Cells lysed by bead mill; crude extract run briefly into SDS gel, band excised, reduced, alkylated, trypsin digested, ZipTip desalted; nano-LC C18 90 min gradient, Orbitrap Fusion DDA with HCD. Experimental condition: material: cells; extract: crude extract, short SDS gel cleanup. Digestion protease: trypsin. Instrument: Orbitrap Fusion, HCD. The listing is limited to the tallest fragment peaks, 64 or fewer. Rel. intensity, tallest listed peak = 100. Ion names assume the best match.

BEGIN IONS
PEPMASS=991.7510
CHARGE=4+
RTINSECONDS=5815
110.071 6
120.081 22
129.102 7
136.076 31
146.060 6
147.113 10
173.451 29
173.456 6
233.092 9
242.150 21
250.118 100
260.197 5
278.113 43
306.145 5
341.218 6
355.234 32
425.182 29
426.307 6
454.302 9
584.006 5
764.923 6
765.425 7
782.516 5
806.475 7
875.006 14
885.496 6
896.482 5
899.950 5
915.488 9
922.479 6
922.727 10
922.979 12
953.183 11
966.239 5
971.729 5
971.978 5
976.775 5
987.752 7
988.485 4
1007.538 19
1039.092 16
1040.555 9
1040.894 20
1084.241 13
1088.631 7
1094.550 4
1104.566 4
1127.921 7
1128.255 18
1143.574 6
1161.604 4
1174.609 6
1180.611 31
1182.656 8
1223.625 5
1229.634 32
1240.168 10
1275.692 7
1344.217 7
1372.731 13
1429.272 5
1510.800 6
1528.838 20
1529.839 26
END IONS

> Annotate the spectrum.
110.071 imm H, 120.081 imm F, 129.102 y1-H2O, 136.076 imm Y, 147.113 y1, 242.150 int(LQ), 250.118 a2, 260.197 y2, 278.113 b2, 306.145 int(FGT), 355.234 int(LQI), 425.182 b3, 782.516 y7, 806.475 y14(2+), 875.006 y15(2+), 896.482 y25(3+), 915.488 y26(3+), 922.479 y34(4+), 922.727 y34(4+) isotope, 922.979 y34(4+) 2nd isotope, 953.183 y27(3+), 1007.538 y28(3+), 1039.092 y19(2+), 1040.555 y29(3+), 1040.894 y29(3+) isotope, 1084.241 y30(3+), 1088.631 y20(2+), 1127.921 y31(3+), 1128.255 y31(3+) isotope, 1161.604 y32(3+), 1180.611 y33(3+), 1182.656 y22(2+), 1229.634 y34(3+), 1240.168 y23(2+), 1275.692 y24(2+), 1344.217 y25(2+), 1372.731 y26(2+), 1429.272 y27(2+), 1510.800 y28(2+)

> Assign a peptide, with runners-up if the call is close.
- NYFGTMMVYLGHADGMVSGAIHTTQETIRPALQIIK, probability 99%